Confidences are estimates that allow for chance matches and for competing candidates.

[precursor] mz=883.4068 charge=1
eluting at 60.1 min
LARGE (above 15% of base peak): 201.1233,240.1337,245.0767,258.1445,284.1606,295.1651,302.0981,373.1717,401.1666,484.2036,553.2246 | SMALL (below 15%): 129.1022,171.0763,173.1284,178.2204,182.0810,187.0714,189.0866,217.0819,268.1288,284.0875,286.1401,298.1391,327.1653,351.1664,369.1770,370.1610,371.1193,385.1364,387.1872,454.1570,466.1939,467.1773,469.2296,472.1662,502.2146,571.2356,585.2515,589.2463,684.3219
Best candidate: DEGVTSLY, 99%
Elemental formula: C38H58N8O16
Theoretical neutral mass: 882.3971 Da
Share of listed intensity explained: 71%
Backbone bonds with an ion: 6 of 7
From protein: Mitochondrial carnitine/acylcarnitine carrier protein (SLC25A20, O43772)
Residues: 259-266
Peak annotations: y1 = 182.08 | y2 = 295.17 | b2 = 245.08 | b3 = 302.10 | b4 = 401.17 | b5 = 502.21 | b6 = 589.25 | b5-H2O = 484.20 | b6-H2O = 571.24 | b7-H2O = 684.32 | a2 = 217.08 | a4 = 373.17 | int(TS-H2O) = 171.08 | int(VT-CO) = 173.13 | int(EG) = 187.07 | int(TS) = 189.09 | int(VT) = 201.12 | int(GVT-H2O) = 240.13 | int(GVT) = 258.14 | int(EGV-H2O) = 268.13 | int(EGV) = 286.14 | int(EGVT) = 387.19

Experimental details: The analysed material came from Homo sapiens. Experimental condition: extract: HLA-I bound peptides (immunoprecipitation). Enzyme: none (no digestion step). Precursors were fragmented using HCD; instrument: Orbitrap Fusion Lumos.